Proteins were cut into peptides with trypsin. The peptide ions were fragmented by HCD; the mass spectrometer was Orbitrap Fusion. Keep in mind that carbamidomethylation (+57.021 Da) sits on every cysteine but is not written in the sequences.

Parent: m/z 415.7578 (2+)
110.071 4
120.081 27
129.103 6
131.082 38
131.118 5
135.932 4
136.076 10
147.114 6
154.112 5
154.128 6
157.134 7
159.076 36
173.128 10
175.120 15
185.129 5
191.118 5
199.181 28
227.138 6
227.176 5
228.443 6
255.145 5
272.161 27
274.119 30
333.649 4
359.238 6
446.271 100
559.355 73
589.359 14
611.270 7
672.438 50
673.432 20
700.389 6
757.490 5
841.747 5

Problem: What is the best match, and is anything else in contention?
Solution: {"SALISALR": "98%"}

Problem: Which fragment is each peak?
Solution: a2 131.082, internal AL-CO 157.134, b2 159.076, y1 175.120, internal AL 185.129, internal LI-CO 199.181, internal LI 227.176, b3 272.161, y3 359.238, y4 446.271, y5 559.355, y6 672.438